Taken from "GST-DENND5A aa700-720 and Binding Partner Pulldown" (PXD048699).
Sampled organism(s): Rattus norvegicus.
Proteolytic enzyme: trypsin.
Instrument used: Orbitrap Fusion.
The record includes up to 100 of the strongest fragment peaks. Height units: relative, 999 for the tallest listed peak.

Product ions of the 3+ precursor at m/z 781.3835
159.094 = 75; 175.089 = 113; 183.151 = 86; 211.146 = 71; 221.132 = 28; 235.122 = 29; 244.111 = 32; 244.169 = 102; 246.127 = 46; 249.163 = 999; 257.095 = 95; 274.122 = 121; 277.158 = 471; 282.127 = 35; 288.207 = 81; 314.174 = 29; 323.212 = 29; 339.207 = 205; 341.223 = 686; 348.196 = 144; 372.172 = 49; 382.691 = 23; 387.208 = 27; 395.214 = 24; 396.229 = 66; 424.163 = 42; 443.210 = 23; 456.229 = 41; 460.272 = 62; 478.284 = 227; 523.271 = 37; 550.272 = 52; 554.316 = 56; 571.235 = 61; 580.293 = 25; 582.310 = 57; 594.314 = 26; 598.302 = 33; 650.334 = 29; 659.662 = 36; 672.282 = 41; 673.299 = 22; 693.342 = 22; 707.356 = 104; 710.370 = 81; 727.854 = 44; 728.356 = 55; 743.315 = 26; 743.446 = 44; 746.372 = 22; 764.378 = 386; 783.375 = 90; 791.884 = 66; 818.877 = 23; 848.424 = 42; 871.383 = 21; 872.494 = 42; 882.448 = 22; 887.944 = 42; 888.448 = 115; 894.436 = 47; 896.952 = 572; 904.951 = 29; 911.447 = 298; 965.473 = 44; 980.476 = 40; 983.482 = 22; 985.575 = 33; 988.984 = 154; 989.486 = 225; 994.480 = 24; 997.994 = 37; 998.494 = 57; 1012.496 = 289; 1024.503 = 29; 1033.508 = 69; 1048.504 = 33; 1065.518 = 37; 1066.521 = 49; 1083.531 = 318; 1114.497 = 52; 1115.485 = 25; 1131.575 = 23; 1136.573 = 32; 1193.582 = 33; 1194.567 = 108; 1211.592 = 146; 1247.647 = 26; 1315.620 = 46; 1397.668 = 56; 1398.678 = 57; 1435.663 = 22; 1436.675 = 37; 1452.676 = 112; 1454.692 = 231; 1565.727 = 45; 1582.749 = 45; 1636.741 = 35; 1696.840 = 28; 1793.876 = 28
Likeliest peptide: YIAW[Oxidation]PLQGWQATFGGGDHPPK (75%)
Measured neutral mass: 2341.129 Da
Identified fragments:
159.09	imm(W)
183.15	internal-PL-28
211.15	internal-PL
235.12	internal-HP
244.11	internal-GW
244.17	y2
246.13	internal-AW[Oxidation]-28
249.16	a2
274.12	internal-AW[Oxidation]
277.16	b2
323.21	y3-18
339.21	internal-PLQ
341.22	y3
348.20	b3
372.17	internal-QGW
382.69	y8^2
387.21	internal-IAW[Oxidation]
396.23	internal-PLQG
443.21	internal-GWQA
456.23	y9^2
460.27	y4-18
478.28	y4
550.27	b4
582.31	internal-PLQGW
650.33	y6
707.36	y7
710.37	internal-PLQGWQ
727.85	y14^2
728.36	y14^2 isotope
746.37	y8-18
764.38	y8
783.38	y15-17^2
791.88	y15^2
848.42	y16^2
887.94	y17-18^2
888.45	y17-17^2
896.95	y17^2
911.45	y9
988.98	y18-18^2
989.49	y18-17^2
994.48	y10-18
997.99	y18^2
998.49	y18^2 isotope
1012.50	y10
1024.50	y19-18^2
1033.51	y19^2
1065.52	y11-18
1066.52	y11-18 isotope
1083.53	y11
1131.58	b9
1193.58	y12-18
1194.57	y12-17
1211.59	y12
1397.67	y13
1398.68	y13 isotope
1436.68	y14-18
1454.69	y14
1565.73	y15-17
1582.75	y15